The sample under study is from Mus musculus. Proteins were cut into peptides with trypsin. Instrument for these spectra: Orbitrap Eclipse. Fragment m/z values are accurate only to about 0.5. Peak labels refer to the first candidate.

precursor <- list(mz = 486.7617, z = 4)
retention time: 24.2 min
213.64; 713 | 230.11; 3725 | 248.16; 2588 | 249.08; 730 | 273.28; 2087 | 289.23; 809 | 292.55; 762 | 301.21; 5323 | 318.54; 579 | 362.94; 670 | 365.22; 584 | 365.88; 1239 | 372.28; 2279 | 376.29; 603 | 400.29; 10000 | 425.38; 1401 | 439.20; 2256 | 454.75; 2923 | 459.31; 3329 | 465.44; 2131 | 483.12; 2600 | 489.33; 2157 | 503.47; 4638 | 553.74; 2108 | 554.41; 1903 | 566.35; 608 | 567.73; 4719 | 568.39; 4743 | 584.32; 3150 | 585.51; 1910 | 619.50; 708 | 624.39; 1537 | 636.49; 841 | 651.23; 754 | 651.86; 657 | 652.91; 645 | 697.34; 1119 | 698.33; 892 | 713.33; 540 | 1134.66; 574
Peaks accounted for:
289.23 y2 +NR
213.64 y3++ +H
483.12 y4 +G
584.32 y5 +T
697.34 y6 +L
365.88 b4++
439.20 b5++ +F
503.47 b6++ +Q
1134.66 b7 +E
567.73 b7++
624.39 b8++ +I
566.35 y5-H2O
713.33 b4-NH3
Peptide call: [+229.1629]-RSEQFQEILTGHNR (0.99)
Mods: a TMT 6/10/11-plex tag on the N-terminus
Formula: C80[13C]4H135N26[15N]O26
Monoisotopic mass: 1943.0176 Da
Precursor error: +0.0 ppm
Protein: Guanylyl cyclase C (Gucy2c, Q3UWA6)
Residues: 228-241
Species: Mus musculus
Residues whose order the peaks leave open: R1-Q4, N13-R14